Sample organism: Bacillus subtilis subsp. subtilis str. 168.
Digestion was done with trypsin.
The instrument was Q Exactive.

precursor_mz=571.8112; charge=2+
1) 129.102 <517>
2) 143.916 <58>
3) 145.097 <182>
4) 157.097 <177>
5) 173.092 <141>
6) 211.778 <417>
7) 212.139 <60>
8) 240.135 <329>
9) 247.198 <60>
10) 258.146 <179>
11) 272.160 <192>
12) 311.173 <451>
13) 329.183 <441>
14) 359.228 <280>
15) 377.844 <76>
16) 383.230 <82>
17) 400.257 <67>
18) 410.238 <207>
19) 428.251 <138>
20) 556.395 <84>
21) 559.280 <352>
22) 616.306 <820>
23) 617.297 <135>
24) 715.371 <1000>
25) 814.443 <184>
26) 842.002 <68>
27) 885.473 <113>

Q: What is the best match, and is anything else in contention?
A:
* GVTAVVGPNGSGK - near certain, 99%

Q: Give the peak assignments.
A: a2 = 129.102 | internal TA-CO = 145.097 | b2 = 157.097 | internal TA = 173.092 | b3-H2O = 240.135 | b3 = 258.146 | internal VTA = 272.160 | b4-H2O = 311.173 | b4 = 329.183 | a5 = 400.257 | b5-H2O = 410.238 | b5 = 428.251 | y6 = 559.280 | y7 = 616.306 | y8 = 715.371 | y9 = 814.443 | y10 = 885.473

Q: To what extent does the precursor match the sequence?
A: The expected m/z is 571.8118, making the error -1.1 ppm.

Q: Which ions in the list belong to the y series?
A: y6, y7, y8, y9 and y10.